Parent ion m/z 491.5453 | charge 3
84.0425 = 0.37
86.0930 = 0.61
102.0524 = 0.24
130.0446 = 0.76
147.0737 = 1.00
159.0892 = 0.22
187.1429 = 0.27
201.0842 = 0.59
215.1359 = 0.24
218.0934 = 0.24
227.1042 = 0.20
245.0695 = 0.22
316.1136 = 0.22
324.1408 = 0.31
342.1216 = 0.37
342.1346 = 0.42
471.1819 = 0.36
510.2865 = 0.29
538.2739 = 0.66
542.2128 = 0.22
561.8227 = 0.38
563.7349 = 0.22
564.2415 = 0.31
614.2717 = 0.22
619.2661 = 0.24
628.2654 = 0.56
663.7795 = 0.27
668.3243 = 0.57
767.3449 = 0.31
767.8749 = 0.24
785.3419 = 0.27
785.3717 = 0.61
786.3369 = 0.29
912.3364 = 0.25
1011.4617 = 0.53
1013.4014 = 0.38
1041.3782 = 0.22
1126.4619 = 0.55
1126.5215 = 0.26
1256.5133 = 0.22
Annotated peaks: 147.07 is y1 +Q, 215.14 is b2 +LT, 538.27 is b4 +WH, 785.34 is b6 +SC(cam), 1126.46 is b9 +PED, 563.73 is b9^2, 628.27 is b10^2 +E, 663.78 is b11^2 +A, 201.08 is y2-NH3, 187.14 is a2, 316.11 is int DEA, 542.21 is int PEDEA, 159.09 is imm W
First choice: LTWHSC(cam)PEDEAQ
ID confidence: 99%
Share of listed intensity explained: 36%; Protein: Chromobox protein homolog 3 (CBX3, Q13185); Position in protein: 172-183; Taxon: Homo sapiens

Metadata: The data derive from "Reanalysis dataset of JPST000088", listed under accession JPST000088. Sampled organism(s): Homo sapiens. Digestion was done with trypsin. The measurements were made on TripleTOF 5600.